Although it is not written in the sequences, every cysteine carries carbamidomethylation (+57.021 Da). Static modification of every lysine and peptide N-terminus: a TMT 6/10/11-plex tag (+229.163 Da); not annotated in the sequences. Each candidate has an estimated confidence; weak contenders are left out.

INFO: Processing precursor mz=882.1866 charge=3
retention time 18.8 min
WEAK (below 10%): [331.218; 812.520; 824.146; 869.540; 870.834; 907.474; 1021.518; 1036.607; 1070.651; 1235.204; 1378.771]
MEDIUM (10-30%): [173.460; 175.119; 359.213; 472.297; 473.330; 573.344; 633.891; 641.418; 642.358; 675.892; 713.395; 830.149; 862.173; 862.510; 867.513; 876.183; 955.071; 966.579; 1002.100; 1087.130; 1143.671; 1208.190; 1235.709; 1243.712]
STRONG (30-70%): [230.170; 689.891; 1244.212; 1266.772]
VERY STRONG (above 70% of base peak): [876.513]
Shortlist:
#1 EITYGNNKPVKAPLQER (0.99)
Chemical formula: C110[13C]12H201N28[15N]3O33
Theoretical neutral mass: 2643.5317 Da
Mass error: +2.4 ppm
Explained intensity: 67%
Cleavages seen: 11 of 16
From protein: Acrosin (ACR, P10323)
Location: 107-123
Organism: Homo sapiens
Stretches of unproven order: G5-N6, P9-V10, P13-E16
Matched peaks: 876.513 [precursor-NH3 3+]; 230.170 [whole tag]; 1266.772 [y9]; 689.891 [b8 2+]; 359.213 [b1]; 175.119 [y1]; 1235.709 [b16 2+]; 1087.130 [y15 2+]; 642.358 [y5]; 876.183 [precursor-H2O 3+]; 1143.671 [y16 2+]; 633.891 [y9 2+]; 472.297 [b2]; 966.579 [b11 2+]; 713.395 [y6]; 955.071 [y13 2+]; 1002.100 [b12 2+]; 573.344 [b3]; 1036.607 [y14 2+]; 812.520 [y10 2+]; 1070.651 [y7]; 1021.518 [b7]; 331.218 [a1]; 869.540 [y11 2+]; 907.474 [b6]; 1378.771 [b8]

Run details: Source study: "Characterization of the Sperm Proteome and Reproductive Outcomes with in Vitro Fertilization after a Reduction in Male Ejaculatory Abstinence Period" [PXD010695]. Organism(s): Homo sapiens. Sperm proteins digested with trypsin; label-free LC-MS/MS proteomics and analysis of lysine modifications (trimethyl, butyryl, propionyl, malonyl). The sample: material: sperm from semen; clinical group: normal. The digestion used trypsin. How were the spectra acquired? On Orbitrap Fusion, using HCD.